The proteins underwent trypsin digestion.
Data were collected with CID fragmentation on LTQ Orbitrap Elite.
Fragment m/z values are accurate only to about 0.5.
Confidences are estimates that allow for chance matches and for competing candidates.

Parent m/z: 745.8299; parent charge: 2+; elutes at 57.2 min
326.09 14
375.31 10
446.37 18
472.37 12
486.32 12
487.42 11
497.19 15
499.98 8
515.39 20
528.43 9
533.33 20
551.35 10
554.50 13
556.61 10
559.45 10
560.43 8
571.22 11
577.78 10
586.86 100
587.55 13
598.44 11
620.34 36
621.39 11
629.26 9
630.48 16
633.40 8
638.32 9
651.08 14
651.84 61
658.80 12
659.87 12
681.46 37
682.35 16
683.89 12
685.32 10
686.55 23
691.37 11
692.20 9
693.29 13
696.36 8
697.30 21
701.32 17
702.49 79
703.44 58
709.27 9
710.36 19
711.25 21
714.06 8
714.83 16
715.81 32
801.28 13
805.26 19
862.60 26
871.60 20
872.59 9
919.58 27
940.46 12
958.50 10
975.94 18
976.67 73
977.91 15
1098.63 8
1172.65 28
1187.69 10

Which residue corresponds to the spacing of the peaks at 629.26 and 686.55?
Observed difference: 57.29. Matching residue: glycine (G). Residue mass: 57.02.

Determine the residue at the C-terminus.
Arginine, symbol R.

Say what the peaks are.
375.31 (y3 +AER); 446.37 (y4 +A); 533.33 (y5 +S); 620.34 (y6 +S); 691.37 (y7 +A); 862.60 (y10 +GGG); 919.58 (y11 +G); 976.67 (y12 +G); 1172.65 (y14 +PV); 586.86 (y14^2+); 515.39 (b4); 629.26 (b6 +GG); 686.55 (b7 +G); 871.60 (b10 +GGA); 958.50 (b11 +S); 1187.69 (b14 +SAA); 554.50 (b5-H2O); 940.46 (b11-H2O); 1098.63 (b13-H2O); 621.39 (y6 M+1); 872.59 (b10 M+1)

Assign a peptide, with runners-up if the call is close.
1. [+42.0106]-M[+15.9949]EPVGGGGGASSAAER - firm

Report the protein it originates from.
Protein RER1 (LOC123156565, A0A1D6SBT2, Triticum aestivum), residues 1 to 16 (not unique: other genes encoding it, 1).

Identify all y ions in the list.
y3, y4, y5, y6, y7, y10, y11, y12 and y14.